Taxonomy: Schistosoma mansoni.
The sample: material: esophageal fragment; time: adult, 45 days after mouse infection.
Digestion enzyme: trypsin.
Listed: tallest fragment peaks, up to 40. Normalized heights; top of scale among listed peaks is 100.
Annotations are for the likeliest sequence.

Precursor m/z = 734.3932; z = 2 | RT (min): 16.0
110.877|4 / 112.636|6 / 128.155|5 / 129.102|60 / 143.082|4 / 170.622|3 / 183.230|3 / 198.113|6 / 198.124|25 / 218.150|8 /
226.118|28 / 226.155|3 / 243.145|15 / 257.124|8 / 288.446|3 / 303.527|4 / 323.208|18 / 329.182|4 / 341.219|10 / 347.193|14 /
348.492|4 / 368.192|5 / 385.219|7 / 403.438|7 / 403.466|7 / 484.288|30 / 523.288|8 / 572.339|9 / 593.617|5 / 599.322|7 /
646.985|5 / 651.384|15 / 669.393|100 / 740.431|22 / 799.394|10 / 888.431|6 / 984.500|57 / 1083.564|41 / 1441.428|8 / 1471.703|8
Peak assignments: 129.102 y1-H2O, 143.082 b2, 218.150 y2, 226.155 int(PK), 243.145 int(NK), 257.124 b3, 323.208 int(PPK), 329.182 y3-H2O, 347.193 y3, 368.192 b4-NH3, 385.219 b4, 484.288 b5, 523.288 int(PPKEA), 572.339 y5, 651.384 y6-H2O, 669.393 y6, 740.431 y7, 799.394 b8, 984.500 y9, 1083.564 y10
Assignment: AANKVDEAPPKEAK (prob. 99%)
PTMs: none; Molecular formula: C63H106N18O22; Theoretical neutral mass: 1466.7729 Da; Matched intensity: 74%; Cleavages seen: 9 of 13; Residues the ladder does not order: D6-E7, P10-K11, A13-K14